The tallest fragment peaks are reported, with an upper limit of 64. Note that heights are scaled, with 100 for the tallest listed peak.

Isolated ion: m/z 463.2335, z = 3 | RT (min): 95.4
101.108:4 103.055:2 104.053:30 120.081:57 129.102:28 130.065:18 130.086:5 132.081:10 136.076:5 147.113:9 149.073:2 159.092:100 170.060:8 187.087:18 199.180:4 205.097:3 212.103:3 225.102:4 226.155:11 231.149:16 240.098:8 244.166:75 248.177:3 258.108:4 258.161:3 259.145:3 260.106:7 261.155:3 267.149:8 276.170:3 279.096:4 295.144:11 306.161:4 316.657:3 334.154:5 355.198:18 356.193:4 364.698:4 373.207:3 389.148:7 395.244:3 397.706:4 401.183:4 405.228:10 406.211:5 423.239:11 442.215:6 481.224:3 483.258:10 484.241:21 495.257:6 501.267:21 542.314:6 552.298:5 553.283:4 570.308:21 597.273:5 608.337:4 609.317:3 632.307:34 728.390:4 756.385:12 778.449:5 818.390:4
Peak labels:
Imm-W	159.092
y2	244.166
Imm-F	120.081
y5	632.307
Imm-M	104.053
y1-H2O	129.102
b4	570.308
y4-NH3	484.241
y4	501.267
y3-H2O	355.198
b5	756.385
y2-H2O	226.155
int FF	295.144
b3	423.239
y4-H2O	483.258
b3-H2O	405.228
y1	147.113
int QE-H2O	240.098
int FF-CO	267.149
int MQ	260.106
int MQE	389.148
a4	542.314
int FFF	442.215
int FW	334.154
y1-NH3	130.086
b4-H2O	552.298
b3-NH3	406.211
y6-NH3^2+	401.183
a5	728.390
int QE	258.108
b4-NH3	553.283
y6	818.390
a1	101.108
int FW-CO	306.161
int FFW	481.224
y3	373.207
b2-H2O	258.161
b2	276.170
a2	248.177
b2-NH3	259.145
y5^2+	316.657
a3	395.244
Peptide: KFFFWMQEPK, probability 99%
PTMs: none | Intensity explained: 81% | Bond coverage: 8 of 9 | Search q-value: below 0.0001 | Species: Nematostella vectensis | Residues whose order the peaks leave open: K1-F2

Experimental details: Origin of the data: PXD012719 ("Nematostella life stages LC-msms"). The sample was taken from Nematostella vectensis. The protease here was trypsin. The spectra come from Q Exactive, and fragmentation was by HCD.